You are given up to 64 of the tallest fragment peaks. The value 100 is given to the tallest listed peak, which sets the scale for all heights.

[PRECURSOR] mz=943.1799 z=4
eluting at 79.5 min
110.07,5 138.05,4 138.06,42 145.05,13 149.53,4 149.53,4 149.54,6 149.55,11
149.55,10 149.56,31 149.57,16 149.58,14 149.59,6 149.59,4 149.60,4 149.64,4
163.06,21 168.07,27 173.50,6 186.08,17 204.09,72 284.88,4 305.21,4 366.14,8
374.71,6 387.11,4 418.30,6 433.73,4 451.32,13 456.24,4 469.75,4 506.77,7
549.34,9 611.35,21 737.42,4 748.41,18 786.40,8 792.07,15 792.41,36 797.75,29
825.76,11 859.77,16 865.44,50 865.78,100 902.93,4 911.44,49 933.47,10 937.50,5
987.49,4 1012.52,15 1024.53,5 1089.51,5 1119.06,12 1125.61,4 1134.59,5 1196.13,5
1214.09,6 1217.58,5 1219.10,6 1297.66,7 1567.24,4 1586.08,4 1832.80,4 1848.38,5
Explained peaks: 110.07: imm. H, 138.06: ox HexNAc fragment, 168.07: ox HexNAc-2H2O, 186.08: ox HexNAc-H2O, 204.09: ox HexNAc, 305.21: cleaved tag, 366.14: ox HexHexNAc, 374.71: y(3)++, 418.30: b(1), 451.32: y(1), 456.24: y(4)++, 506.77: y(5)++, 549.34: b(2), 611.35: y(2), 737.42: b(4), 748.41: y(3), 797.75: Y0+++, 865.44: Y1+++, 865.78: Y1+++ isotope, 937.50: b(6), 1012.52: y(5), 1024.53: b(7), 1125.61: y(6), 1134.59: b(8)-H2O, 1196.13: Y0++, 1297.66: Y1++
Potential peptides: {"[+304.2071]-LMSTEASQN[+1378.4757]ITYHC[+57.0215]K[+304.2071]": "strong, 90%"}
Chemical formula: C142[13C]14H255N25[15N]4O72S2
Precursor mass error: -1.9 ppm
Share of listed intensity explained: 56%
Bonds covered: 11 of 14
Taxon: Mus musculus
Precursor neutral mass: 3768.690 Da
Order taken from the database: S3-T4, E5-A6, Q8-N9

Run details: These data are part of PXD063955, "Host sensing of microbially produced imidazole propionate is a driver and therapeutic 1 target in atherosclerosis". The biological material was derived from Mus musculus. The peptides result from digestion with trypsin. Run on Orbitrap Fusion, fragmented with HCD.